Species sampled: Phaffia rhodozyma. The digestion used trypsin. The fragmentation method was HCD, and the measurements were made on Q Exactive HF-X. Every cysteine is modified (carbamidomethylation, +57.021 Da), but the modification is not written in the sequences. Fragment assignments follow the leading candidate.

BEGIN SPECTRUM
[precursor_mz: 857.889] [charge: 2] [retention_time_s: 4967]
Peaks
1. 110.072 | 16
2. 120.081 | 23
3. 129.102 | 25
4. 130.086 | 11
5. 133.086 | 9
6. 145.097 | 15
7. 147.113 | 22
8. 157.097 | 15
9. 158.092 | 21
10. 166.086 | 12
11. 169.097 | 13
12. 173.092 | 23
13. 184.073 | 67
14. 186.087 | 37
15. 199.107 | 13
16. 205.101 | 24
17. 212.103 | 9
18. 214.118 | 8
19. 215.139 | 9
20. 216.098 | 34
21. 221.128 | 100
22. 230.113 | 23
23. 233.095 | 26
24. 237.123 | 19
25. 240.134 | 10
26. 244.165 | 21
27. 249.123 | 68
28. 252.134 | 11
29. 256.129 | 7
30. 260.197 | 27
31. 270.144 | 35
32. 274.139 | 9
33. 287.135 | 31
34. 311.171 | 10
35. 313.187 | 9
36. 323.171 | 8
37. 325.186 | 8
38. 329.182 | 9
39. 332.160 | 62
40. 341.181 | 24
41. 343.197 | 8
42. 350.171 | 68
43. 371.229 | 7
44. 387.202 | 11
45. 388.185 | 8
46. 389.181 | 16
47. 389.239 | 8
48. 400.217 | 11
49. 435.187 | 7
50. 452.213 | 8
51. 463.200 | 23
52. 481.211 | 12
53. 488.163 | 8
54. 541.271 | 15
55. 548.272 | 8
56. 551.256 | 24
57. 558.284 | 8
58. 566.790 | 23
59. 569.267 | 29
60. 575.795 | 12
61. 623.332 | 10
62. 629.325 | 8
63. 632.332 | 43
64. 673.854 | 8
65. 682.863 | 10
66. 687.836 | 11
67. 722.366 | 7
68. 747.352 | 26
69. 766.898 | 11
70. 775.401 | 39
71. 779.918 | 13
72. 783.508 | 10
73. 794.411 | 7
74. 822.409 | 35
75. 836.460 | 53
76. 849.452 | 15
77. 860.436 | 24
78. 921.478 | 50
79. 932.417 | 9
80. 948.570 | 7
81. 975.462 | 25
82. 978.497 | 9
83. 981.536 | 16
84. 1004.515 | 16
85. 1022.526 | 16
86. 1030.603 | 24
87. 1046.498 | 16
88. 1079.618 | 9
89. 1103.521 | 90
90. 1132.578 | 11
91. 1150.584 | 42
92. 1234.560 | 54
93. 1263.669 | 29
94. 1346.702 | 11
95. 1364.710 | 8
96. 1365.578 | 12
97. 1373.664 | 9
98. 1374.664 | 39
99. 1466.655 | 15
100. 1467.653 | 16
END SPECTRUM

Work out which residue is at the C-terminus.
K, that is, lysine.

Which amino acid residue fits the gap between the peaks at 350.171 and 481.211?
The separation is 131.040, consistent with methionine (M) at residue mass 131.040.

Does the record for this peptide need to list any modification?
The answer is no.

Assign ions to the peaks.
  147.11 y1
  260.20 y2
  389.24 y3
  747.35 y6
  860.44 y7
  975.46 y8
  1046.50 y9
  1103.52 y10
  1234.56 y11
  1466.66 y13
  249.12 b2
  350.17 b3
  481.21 b4
  129.10 y1-H2O
  130.09 y1-NH3
  371.23 y3-H2O
  332.16 b3-H2O
  463.20 b4-H2O
  221.13 a2
  488.16 DNEE internal
  120.08 immonium F
  1467.65 y13 M+1

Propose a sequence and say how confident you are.
TFTMMGADIDNEELK
Probability: 0.99

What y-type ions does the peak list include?
y1, y2, y3, y6, y7, y8, y9, y10, y11 and y13.

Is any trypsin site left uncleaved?
No.

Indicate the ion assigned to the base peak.
That peak, m/z 221.128, is a2: the first 2 residues (TF), charge 1+, minus CO.